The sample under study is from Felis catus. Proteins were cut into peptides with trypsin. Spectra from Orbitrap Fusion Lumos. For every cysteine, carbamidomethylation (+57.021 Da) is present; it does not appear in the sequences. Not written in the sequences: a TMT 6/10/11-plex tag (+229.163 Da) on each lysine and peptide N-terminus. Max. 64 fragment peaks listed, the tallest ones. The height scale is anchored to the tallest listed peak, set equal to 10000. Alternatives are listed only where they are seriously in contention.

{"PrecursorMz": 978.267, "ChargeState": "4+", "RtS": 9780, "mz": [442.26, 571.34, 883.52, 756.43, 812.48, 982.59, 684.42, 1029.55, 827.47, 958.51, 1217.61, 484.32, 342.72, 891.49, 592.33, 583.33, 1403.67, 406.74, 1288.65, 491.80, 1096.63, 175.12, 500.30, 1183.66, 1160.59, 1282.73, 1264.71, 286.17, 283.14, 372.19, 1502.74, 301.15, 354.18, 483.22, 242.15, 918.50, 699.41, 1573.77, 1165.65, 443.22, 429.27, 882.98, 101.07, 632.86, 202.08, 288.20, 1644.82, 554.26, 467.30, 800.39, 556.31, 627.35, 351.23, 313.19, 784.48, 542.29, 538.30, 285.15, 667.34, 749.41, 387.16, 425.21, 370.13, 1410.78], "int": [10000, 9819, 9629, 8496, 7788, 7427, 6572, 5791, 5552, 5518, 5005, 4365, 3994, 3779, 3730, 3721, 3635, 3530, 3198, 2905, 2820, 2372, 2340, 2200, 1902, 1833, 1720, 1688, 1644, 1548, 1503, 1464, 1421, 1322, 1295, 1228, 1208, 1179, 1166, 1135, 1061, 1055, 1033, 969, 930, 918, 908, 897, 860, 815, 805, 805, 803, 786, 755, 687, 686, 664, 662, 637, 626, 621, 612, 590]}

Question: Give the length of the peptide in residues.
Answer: Peptide length = 39 residues.

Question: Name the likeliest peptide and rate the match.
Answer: {"AQAALQAVNSVQSGNLALAASAAAVDAGMAMAGQSPVLR": "confident"}

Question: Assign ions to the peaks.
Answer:
- 101.07: imm. Q
- 175.12: y(1)
- 202.08: NS internal
- 242.15: LQ internal
- 283.14: VNS-H2O internal
- 285.15: AVN internal
- 288.20: y(2)
- 301.15: VNS internal
- 313.19: ALQ internal
- 372.19: AVNS internal
- 387.16: QSGN internal
- 429.27: b(2)
- 467.30: y(4)-NH3
- 484.32: y(4)
- 500.30: b(3)
- 571.34: b(4)
- 684.42: b(5)
- 699.41: y(6)
- 756.43: y(7)
- 784.48: a(6)
- 812.48: b(6)
- 827.47: y(8)
- 883.52: b(7)
- 958.51: y(9)
- 982.59: b(8)
- 1029.55: y(10)
- 1096.63: b(9)
- 1160.59: y(11)
- 1165.65: b(10)-H2O
- 1183.66: b(10)
- 1217.61: y(12)
- 1264.71: b(11)-H2O
- 1282.73: b(11)
- 1288.65: y(13)
- 1403.67: y(14)
- 1410.78: b(12)
- 1502.74: y(15)
- 1573.77: y(16)
- 1644.82: y(17)

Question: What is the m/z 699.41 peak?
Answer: m/z: 699.41 | Ion: y(6) | Description: the last 6 residues (QSPVLR), charge 1+